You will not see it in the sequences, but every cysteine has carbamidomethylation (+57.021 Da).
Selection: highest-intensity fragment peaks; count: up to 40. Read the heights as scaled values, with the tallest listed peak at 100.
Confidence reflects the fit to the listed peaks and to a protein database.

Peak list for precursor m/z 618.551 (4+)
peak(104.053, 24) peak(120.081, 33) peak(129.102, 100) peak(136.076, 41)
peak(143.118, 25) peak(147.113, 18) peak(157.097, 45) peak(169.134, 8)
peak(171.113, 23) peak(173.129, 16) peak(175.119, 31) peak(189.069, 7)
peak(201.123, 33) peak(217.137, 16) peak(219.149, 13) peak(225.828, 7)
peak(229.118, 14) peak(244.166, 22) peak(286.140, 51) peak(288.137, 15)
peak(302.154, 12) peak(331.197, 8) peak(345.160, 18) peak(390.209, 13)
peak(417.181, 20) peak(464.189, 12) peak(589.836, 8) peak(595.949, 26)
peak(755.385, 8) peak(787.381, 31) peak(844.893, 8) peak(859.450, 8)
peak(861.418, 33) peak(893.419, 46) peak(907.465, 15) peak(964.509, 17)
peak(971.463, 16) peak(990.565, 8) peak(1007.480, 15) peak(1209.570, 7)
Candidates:
#1 (carb)-IMGLDLPDGGHLTHGYM(ox)SDVKR (about even, 40%)
Neutral mass: 2470.175 Da
Fragment annotation:
- imm. M, 104.053
- a1, 129.102
- imm. Y, 136.076
- GL-CO internal, 143.118
- b1, 157.097
- GL internal, 171.113
- y1, 175.119
- MG internal, 189.069
- LD-CO internal, 201.123
- LD internal, 229.118
- GLD internal, 286.140
- b2, 288.137
- MGL internal, 302.154
- b3, 345.160
- MGLD internal, 417.181
- PDGGH internal, 464.189
- y16+++, 595.949
- y14-CH4SO++, 755.385
- y14++, 787.381
- y15++, 844.893
- y16-CH4SO++, 861.418
- y16++, 893.419
- y8-CH4SO, 907.465
- y8, 971.463
- y18++, 1007.480
- y10, 1209.570

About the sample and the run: The sample analysed here came from Mus musculus. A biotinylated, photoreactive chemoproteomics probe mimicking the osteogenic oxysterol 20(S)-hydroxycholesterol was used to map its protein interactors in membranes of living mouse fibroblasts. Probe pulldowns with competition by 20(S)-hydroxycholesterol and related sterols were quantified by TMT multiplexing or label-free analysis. Experimental condition: strain: NIH3T3; material: cell lysate; extract: biotinylated 20(S)-hydroxycholesterol probe pulldown. Protease used: trypsin. Ions fragmented via HCD.